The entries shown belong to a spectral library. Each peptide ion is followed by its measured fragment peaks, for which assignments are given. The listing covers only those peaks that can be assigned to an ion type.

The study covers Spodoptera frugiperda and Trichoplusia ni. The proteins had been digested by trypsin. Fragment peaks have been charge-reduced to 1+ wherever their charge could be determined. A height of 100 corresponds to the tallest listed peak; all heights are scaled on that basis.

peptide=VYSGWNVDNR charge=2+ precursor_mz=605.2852
136.076 45 immonium Y
175.119 5 y1
235.145 40 a2
263.141 7 b2
289.162 18 y2
404.192 5 y3
617.302 13 y5
860.406 27 y7
947.434 100 y8
1110.491 6 y9
ID confidence: 99%

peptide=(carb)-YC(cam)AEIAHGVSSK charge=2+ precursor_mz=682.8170
129.102 7 y1-H2O
133.043 28 immonium C(cam)
136.076 24 immonium Y
147.112 11 y1
179.082 30 a1
207.076 13 b1
234.145 13 y2
321.178 26 y3
361.120 22 int(C(cam)AE)
367.107 38 b2
438.144 15 b3
477.268 42 y5
499.767 8 y10 2+
567.187 15 b4
596.320 7 y6-H2O
614.327 49 y6
685.364 76 y7
798.447 55 y8
909.486 15 y9-H2O
927.489 52 y9
980.522 10 y10-H2O
998.529 100 y10
1158.560 77 y11
ID confidence: 85%